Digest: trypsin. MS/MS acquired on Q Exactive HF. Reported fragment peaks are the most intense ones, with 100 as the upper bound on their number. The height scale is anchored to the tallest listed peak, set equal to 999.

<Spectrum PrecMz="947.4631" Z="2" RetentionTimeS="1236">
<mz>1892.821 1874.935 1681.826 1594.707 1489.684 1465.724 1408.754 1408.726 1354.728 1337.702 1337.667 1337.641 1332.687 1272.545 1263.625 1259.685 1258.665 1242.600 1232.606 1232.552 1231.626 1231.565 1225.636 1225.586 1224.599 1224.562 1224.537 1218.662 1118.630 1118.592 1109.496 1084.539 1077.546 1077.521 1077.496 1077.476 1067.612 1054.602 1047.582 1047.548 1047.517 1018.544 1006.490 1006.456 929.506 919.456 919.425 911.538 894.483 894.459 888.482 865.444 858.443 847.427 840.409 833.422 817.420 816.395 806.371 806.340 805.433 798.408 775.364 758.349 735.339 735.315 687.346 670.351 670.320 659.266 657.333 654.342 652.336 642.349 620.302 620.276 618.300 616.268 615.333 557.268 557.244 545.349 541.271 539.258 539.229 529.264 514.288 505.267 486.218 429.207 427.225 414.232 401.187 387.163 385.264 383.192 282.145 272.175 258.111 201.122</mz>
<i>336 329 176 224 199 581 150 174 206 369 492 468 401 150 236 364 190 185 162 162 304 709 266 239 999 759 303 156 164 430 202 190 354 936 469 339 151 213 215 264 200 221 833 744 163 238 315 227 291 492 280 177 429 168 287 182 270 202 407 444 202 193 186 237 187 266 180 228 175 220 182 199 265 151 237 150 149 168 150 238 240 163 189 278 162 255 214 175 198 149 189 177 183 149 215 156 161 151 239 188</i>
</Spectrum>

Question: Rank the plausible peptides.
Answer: EVAEGALFASLADDTAEGK [confident]

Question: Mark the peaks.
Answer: 1224.56 is y_12, 1006.46 is y_10, 1465.72 is y_15, 1337.67 is y_13, 1077.50 is y_11, 806.34 is y_8, 919.43 is y_9, 539.26 is y_11^2+, 817.42 is b_8, 735.32 is y_7, 652.34 is b_7-H2O, 529.26 is a_6, 258.11 is int. AEG, 557.27 is b_6, 670.35 is b_7, 486.22 is b_5, 201.12 is a_2, 505.27 is y_5, 282.15 is b_3-H2O, 642.35 is a_7, 429.21 is b_4

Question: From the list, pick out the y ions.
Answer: y5, y7, y8, y9, y10, y11, y12, y13 and y15.

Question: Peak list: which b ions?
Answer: b4, b5, b6, b7 and b8.

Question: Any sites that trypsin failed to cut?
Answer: The peptide contains none.

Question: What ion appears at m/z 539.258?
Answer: The annotation at m/z 539.258 is y_11^2+, which stands for the last 11 residues (ASLADDTAEGK), charge 2+.